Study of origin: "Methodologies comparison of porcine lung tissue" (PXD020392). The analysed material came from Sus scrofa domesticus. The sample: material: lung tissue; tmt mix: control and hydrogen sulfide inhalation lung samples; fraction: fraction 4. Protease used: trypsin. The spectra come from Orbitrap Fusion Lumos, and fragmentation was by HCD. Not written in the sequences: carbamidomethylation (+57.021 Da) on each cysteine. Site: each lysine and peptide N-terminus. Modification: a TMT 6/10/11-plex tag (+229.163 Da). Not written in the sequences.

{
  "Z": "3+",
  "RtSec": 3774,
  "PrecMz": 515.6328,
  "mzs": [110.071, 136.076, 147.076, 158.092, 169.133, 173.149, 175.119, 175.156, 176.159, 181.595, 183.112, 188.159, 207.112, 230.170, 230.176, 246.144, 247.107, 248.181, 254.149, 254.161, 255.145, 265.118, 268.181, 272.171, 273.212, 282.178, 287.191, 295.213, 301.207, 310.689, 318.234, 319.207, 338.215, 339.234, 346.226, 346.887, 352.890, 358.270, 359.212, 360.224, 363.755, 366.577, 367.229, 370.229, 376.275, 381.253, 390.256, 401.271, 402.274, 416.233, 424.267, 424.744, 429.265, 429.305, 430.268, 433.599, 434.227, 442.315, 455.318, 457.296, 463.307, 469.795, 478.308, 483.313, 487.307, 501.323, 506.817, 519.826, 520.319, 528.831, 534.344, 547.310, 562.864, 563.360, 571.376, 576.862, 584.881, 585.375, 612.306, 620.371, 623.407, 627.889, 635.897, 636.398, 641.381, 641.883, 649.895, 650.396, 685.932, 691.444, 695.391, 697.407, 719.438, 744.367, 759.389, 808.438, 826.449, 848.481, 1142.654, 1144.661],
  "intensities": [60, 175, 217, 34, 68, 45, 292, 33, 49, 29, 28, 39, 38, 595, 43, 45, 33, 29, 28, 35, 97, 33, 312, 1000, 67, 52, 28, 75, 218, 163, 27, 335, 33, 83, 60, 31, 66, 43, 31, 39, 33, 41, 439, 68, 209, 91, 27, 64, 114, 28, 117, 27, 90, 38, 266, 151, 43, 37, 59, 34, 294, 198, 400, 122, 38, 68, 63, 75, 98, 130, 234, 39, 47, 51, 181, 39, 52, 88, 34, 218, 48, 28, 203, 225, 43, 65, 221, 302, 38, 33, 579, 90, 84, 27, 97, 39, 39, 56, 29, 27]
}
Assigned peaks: 376.275 (y1 +K), 463.307 (y2 +S), 534.344 (y3 +A), 697.407 (y4 +Y), 826.449 (y5 +E), 367.229 (b1 +H), 282.178 (b3++ +PV), 620.371 (b4 +G), 310.689 (b4++), 719.438 (b5 +V), 360.224 (b5++), 848.481 (b6 +E), 424.744 (b6++), 808.438 (y5-H2O), 339.234 (a1), 691.444 (a5), 254.149 (int(PVG)), 110.071 (immonium H), 136.076 (immonium Y), 230.170 (cleaved tag)
Ranked matches: {"HPVGVEYASK": 0.99}
Modifications: only the fixed ones; Precursor mass error: +0.1 ppm; Cleavages seen: 8 of 9; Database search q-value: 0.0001; Neutral mass: 1543.877 Da